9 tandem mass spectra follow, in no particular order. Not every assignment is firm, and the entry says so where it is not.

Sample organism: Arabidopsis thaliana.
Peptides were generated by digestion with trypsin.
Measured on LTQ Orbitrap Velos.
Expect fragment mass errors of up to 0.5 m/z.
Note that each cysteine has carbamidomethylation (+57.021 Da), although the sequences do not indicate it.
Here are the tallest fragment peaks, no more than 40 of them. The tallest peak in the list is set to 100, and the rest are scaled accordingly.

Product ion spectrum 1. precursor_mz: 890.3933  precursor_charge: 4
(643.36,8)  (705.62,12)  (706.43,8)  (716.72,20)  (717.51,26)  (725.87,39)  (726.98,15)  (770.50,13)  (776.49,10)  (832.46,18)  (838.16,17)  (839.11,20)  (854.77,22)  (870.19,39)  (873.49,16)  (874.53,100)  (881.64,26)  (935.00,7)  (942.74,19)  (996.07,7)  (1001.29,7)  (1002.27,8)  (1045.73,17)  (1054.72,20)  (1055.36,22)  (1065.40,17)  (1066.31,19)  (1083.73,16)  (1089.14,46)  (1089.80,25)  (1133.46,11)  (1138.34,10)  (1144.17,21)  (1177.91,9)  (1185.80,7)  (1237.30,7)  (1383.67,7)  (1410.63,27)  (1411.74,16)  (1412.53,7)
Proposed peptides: not identified
Observed mass: 3557.544 Da

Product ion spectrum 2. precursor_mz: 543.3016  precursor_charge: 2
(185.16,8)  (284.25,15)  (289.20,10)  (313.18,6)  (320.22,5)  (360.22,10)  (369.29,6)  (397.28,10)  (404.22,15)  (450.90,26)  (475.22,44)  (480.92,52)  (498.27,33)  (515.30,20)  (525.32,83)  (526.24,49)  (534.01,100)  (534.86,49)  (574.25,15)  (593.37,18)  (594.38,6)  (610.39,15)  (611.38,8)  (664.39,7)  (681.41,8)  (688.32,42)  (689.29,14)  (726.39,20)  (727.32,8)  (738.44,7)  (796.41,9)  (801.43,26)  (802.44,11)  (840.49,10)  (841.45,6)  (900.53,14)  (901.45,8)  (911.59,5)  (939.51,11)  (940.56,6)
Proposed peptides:
1. LAVLN(+0.98)VADNR	80%
2. LAVLNVADNR picked at isotope +1	15%
Observed mass: 1084.589 Da
Fragment annotation for the first candidate:
185.16,b(2)
284.25,b(3)
289.20,y(2)
369.29,a(4)
397.28,b(4)
404.22,y(3)
475.22,y(4)
534.01,precursor-H2O++
574.25,y(5)
593.37,b(6)-H2O
611.38,b(6)
664.39,b(7)-H2O
689.29,y(6)
802.44,y(7)
901.45,y(8)
911.59,b(9)

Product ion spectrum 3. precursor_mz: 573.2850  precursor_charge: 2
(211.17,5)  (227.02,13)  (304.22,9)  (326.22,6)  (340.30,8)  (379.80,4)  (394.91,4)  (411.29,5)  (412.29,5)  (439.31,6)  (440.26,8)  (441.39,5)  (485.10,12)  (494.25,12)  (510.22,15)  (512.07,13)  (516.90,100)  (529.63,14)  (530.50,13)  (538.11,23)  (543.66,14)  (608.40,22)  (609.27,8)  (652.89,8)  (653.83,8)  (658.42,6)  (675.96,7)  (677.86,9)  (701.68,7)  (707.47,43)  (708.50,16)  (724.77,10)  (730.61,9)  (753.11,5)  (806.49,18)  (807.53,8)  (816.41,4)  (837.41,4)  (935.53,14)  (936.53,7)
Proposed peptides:
1. LPEVVN(+0.98)CSAR	70%
2. none of these	30%
Observed mass: 1144.555 Da
Fragment annotation:
211.17,b(2)
340.30,b(3)
394.91,y(7)-H2O++
411.29,a(4)
439.31,b(4)
516.90,y(9)++
608.40,y(5)
609.27,y(5) iso1
707.47,y(6)
708.50,y(6) iso1
806.49,y(7)
807.53,y(7) iso1
935.53,y(8)
936.53,y(8) iso1

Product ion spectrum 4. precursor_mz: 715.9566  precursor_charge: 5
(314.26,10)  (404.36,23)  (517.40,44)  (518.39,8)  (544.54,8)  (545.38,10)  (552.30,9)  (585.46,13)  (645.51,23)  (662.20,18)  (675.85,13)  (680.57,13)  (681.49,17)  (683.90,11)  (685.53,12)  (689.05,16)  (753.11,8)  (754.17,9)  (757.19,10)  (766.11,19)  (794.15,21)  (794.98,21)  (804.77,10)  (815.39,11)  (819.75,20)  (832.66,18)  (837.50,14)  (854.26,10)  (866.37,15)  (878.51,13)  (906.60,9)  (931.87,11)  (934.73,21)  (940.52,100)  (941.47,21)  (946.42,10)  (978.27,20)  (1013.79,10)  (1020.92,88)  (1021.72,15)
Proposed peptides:
1. KLLEGEECRMSGDLSSNVTVSVTSSTISSNVASK picked at isotope +3	60%
2. none of these	40%
Observed mass: 3574.747 Da (M+3 peak)
Fragment annotation:
404.36,y(4)
906.60,y(9)
934.73,y(19)++
978.27,y(20)++

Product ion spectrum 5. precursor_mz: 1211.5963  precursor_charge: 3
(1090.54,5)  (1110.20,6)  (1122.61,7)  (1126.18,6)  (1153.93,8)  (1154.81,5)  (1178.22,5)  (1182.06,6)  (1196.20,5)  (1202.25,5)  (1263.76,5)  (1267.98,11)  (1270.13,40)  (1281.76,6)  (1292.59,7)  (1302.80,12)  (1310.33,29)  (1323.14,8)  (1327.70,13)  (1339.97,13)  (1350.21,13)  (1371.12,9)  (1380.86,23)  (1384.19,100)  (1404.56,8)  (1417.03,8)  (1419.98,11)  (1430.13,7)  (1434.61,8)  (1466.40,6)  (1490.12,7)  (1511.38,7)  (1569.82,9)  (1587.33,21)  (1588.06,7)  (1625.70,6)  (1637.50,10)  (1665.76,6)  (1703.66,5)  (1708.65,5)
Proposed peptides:
1. DEEEEATERKPASPPLPATQQEKPSQTPEAGRK picked at isotope +1	25%
2. none of these	75%
Observed mass: 3631.767 Da (M+1 peak)
Fragment annotation:
1281.76,b(23)++
1327.70,y(12)
1350.21,y(25)++
1569.82,b(14)

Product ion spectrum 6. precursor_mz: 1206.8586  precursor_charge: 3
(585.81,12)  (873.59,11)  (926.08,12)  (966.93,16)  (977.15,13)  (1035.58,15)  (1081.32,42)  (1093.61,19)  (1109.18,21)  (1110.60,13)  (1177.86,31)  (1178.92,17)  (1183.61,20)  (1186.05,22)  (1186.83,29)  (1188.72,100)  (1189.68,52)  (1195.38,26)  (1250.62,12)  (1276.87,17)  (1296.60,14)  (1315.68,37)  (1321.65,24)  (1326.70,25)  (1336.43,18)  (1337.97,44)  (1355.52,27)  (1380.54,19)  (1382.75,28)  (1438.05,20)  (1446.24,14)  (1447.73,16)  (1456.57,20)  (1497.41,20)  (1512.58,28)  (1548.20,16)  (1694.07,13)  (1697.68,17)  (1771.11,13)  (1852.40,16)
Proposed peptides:
1. VWSYSTLATSTAWDVTYTAFTNADTDGNDECR	60%
2. none of these	40%
Observed mass: 3617.554 Da
Fragment annotation:
966.93,b(17)++ or y(17)-H2O++
1081.32,y(9)
1250.62,b(12)-H2O
1296.60,y(23)-H2O++
1382.75,y(25)-H2O++

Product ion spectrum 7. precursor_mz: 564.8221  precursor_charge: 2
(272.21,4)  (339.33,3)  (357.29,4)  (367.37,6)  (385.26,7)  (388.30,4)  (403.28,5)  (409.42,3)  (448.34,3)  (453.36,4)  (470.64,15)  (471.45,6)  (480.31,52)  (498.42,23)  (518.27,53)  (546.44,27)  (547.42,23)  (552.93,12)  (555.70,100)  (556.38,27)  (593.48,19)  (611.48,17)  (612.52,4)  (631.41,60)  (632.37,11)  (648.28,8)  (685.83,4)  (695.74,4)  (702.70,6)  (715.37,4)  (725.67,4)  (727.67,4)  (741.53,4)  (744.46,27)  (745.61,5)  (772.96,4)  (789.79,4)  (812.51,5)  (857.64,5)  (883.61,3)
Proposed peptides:
1. LGTLLIN(+0.98)NNR	55%
2. LGTLLINNN(+0.98)R	30%
3. LGTLLINN(+0.98)NR	10%
Observed mass: 1127.630 Da
Fragment annotation for the first candidate:
357.29,a(4)
367.37,b(4)-H2O
403.28,y(3)
498.42,b(5)
518.27,y(4)
555.70,precursor-H2O++
593.48,b(6)-H2O
611.48,b(6)
612.52,b(6) iso1
631.41,y(5)
632.37,y(5) iso1
744.46,y(6)
745.61,y(6) iso1
812.51,a(8)
857.64,y(7)

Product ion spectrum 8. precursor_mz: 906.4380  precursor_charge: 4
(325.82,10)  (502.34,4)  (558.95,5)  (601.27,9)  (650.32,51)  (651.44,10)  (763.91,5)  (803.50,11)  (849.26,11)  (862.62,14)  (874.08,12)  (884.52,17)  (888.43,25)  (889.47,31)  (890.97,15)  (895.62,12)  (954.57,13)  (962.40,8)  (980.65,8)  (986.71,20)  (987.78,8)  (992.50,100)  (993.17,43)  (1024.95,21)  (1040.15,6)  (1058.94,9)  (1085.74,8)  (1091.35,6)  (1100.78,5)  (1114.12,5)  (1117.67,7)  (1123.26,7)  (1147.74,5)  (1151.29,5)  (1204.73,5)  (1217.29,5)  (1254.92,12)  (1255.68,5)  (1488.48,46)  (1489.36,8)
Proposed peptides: no confident match
Observed mass: 3621.723 Da

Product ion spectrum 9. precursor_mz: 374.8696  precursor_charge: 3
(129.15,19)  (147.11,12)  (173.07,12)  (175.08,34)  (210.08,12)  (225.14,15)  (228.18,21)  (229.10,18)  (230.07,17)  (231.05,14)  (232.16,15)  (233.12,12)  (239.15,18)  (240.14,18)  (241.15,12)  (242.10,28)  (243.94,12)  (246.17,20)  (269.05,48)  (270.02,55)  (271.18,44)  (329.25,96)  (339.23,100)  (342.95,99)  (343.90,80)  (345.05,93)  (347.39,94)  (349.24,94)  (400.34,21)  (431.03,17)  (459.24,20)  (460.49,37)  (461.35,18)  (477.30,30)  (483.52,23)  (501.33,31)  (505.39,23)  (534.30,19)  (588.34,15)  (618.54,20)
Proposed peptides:
1. KTGLTSGQSSR picked at isotope +1	99%
Modifications: none; Share of listed intensity explained: 22%; Observed mass: 1121.587 Da (M+1 peak)
Fragment annotation:
175.08,y(1)
239.15,y(4)++
349.24,y(3)
400.34,b(4)
431.03,b(9)++
459.24,y(4)-H2O
477.30,y(4)
501.33,b(5)
534.30,y(5)
588.34,b(6)